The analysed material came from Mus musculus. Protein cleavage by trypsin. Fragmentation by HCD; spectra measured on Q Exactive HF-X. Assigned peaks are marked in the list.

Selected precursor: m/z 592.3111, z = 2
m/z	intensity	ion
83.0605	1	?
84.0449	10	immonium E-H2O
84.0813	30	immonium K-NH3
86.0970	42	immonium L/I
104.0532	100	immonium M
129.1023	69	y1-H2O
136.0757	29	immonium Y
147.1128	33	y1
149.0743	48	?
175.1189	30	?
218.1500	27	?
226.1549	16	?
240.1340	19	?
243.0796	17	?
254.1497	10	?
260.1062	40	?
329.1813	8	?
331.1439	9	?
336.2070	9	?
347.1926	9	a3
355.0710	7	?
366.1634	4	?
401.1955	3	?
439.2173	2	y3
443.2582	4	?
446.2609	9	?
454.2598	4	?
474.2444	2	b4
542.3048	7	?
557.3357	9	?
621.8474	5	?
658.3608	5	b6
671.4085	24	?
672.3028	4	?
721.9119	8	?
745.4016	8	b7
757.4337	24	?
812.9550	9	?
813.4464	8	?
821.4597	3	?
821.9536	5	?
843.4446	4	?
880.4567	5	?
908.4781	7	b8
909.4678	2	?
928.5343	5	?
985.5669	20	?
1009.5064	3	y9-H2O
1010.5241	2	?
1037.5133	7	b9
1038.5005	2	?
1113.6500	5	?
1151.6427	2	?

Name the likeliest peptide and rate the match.
- RMSVLASYEK: 0.98
Likely also present: MQASIEKGGSLPKVEAK [z=3] - y2 = 218.1500 | b2 = 260.1062 | b3 = 331.1439 | y4 = 446.2609 | y6 = 671.4085 | y10 = 985.5669